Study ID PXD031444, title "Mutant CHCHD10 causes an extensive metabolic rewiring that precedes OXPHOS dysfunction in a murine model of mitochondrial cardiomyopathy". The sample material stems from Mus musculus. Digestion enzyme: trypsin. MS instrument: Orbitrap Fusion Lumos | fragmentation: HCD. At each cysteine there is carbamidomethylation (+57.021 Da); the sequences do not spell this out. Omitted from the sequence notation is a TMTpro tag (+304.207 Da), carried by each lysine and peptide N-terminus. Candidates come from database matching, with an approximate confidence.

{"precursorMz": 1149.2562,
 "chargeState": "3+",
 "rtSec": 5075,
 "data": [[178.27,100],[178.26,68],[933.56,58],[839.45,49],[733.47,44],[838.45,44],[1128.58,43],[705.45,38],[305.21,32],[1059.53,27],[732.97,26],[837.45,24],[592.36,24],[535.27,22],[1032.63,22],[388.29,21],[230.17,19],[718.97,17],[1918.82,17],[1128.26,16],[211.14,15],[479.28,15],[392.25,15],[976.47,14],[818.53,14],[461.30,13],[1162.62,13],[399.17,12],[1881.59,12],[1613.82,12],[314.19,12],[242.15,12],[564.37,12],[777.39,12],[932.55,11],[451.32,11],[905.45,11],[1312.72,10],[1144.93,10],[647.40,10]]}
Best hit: SSILLDVKPWDDETDM[Oxidation]AQLETCVR
How sure: near certain
Formula: C136[13C]14H243N33[15N]4O50S2; Calculated monoisotopic mass: 3444.7402 Da; Precursor error: +1.9 ppm; Cleavages seen: 11 of 23; Organism: Mus musculus; Precursor neutral mass: 3444.747 Da; Stretches of unproven order: P9-A17, L19-E20, T21-R24
Peaks accounted for:
m/z 933.56: b6
m/z 733.47: b8++ isotope
m/z 705.45: b4
m/z 305.21: intact tag
m/z 1059.53: y9-CH4SO
m/z 732.97: b8++
m/z 592.36: b3
m/z 535.27: y4
m/z 1032.63: b7
m/z 479.28: b2
m/z 392.25: b1
m/z 818.53: b5
m/z 399.17: internal-PWD
m/z 564.37: a3
m/z 777.39: y6
m/z 905.45: y7